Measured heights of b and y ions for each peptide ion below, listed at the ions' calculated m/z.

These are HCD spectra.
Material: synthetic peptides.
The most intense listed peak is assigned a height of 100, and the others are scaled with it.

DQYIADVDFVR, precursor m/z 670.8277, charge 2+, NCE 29
175.119 5 y1
244.093 100 b2
274.187 3 y2
407.156 44 b3
421.256 11 y3
520.240 5 b4
536.283 9 y4
591.277 1 b5
635.351 20 y5
750.378 26 y6
821.415 85 y7
934.499 43 y8
1097.563 43 y9

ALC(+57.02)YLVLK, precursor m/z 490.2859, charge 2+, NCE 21
147.113 5 y1
185.128 40 b2
260.197 6 y2
345.159 12 b3
359.265 5 y3
398.225 36 y6^2
454.767 15 y7^2
472.349 5 y4
508.222 1 b4
621.307 2 b5
635.413 24 y5
720.375 3 b6
795.443 100 y6
833.459 2 b7
908.527 2 y7

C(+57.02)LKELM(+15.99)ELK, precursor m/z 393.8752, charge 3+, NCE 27
147.113 100 y1
260.197 89 y2
266.133 9 b4^2
268.641 11 y4^2
274.122 26 b2
322.675 7 b5^2
325.183 7 y5^2
389.239 37 y3
396.193 13 b6^2
402.217 9 b3
453.752 96 y7^2
460.714 15 b7^2
510.294 48 y8^2
531.260 70 b4
536.275 67 y4
644.344 30 b5
649.359 24 y5
778.401 61 y6
791.379 9 b6
920.422 13 b7

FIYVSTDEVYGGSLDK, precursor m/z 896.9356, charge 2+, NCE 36
147.113 9 y1
261.160 100 b2
262.140 23 y2
375.224 8 y3
424.223 25 b3
462.256 12 y4
519.277 12 y5
576.299 49 y6
739.362 53 y7
838.430 13 y8
967.473 12 y9
1082.500 10 y10
1183.548 11 y11
1270.580 30 y12
1369.648 9 y13
1532.712 7 y14

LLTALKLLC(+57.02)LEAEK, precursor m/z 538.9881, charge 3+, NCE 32
147.113 12 y1
227.175 32 b2
276.155 6 y2
328.223 4 b3
347.193 17 y3
399.260 2 b4
476.235 9 y4
552.310 25 y9^2
589.319 11 y5
608.852 24 y10^2
640.439 8 b6
644.371 18 y11^2
694.895 100 y12^2
749.350 30 y6
751.437 20 y13^2
753.523 4 b7
862.434 38 y7
975.518 53 y8
1103.613 18 y9
1216.697 6 y10

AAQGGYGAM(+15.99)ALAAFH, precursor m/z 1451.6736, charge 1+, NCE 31
156.077 100 y1
303.145 66 y2
374.182 54 y3
445.219 73 y4
548.246 25 b6
558.303 64 y5
629.341 74 y6
676.305 41 b8
776.376 40 y7
823.340 43 b9
894.377 42 b10
904.435 46 y9
1007.461 46 b11
1067.498 26 y10
1078.499 32 b12
1149.536 25 b13

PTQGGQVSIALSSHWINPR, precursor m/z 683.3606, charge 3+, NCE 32
175.119 34 y1
199.108 38 b2
272.172 45 y2
386.215 12 y3
411.722 15 y6^2
498.754 15 y8^2
499.299 36 y4
555.296 9 y9^2
590.815 13 y10^2
647.357 9 y11^2
685.378 75 y5
690.873 47 y12^2
740.407 32 y13^2
755.368 12 b8
822.437 42 y6
832.947 15 y15^2
861.458 77 y16^2
909.469 55 y7
925.487 49 y17^2
976.011 17 y18^2
996.501 100 y8
1109.585 69 y9
1180.622 87 y10
1293.706 14 y11
1380.738 66 y12

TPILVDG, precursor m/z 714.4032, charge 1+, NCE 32
199.108 29 b2
312.192 100 b3
425.276 91 b4
524.344 23 b5
613.356 10 y6
639.371 9 b6

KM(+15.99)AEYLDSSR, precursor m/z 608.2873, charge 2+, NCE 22
175.119 6 y1
262.151 2 y2
276.138 27 b2
347.175 7 b3
349.183 89 y3
464.210 11 y4
476.217 14 b4
544.240 60 y9^2
577.294 18 y5
639.281 8 b5
740.357 26 y6
752.365 4 b6
867.392 49 b7
869.400 17 y7
940.437 67 y8
1041.456 4 b9
1087.472 100 y9